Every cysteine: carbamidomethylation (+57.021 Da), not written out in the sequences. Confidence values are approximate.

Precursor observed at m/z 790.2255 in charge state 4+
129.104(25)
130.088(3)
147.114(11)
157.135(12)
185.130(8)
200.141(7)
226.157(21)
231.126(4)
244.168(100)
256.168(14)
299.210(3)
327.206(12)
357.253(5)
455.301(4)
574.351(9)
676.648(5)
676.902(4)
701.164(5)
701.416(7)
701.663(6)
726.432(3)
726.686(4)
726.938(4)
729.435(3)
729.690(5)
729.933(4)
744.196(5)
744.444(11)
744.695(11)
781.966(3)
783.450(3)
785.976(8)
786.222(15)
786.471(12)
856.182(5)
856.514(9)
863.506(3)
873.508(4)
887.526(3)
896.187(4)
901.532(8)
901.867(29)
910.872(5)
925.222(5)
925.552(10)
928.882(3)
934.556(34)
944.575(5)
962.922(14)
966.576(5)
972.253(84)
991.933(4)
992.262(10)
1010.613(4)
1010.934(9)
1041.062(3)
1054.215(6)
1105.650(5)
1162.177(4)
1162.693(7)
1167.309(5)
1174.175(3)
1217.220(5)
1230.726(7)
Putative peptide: AIAAKHNKTTAQVLIRFPMQRNLVVIPK (strong)
Modified residues: none; Elemental formula: C143H245N43O35S; Monoisotopic mass: 3156.8434 Da; Mass error: +9.3 ppm; Protein's organism: Homo sapiens; Measured neutral mass: 3156.873 Da
Fragment annotation: y1-H2O (129.104), y1-NH3 (130.088), y1 (147.114), a2 (157.135), b2 (185.130), int AK (200.141), y2-H2O (226.157), y2 (244.168), b3 (256.168), a4 (299.210), b4 (327.206), y3 (357.253), b5 (455.301), b6-H2O (574.351), y25⁴⁺ (726.432), y25⁴⁺+i (726.686), y25⁴⁺+2i (726.938), y26⁴⁺ (744.196), y26⁴⁺+i (744.444), y26⁴⁺+2i (744.695), precursor-NH3⁴⁺ (785.976), precursor-NH3⁴⁺+i (786.222), precursor-NH3⁴⁺+2i (786.471), y22³⁺ (856.182), y22³⁺+i (856.514), b24³⁺ (901.532), y23³⁺ (901.867), b25³⁺ (934.556), y24³⁺ (944.575), b26³⁺ (972.253), y26³⁺ (991.933), y26³⁺+i (992.262), y20²⁺ (1162.693)

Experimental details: Origin (species): Homo sapiens. The peptides come from proteins digested with trypsin. The technique used to fragment the peptides was HCD.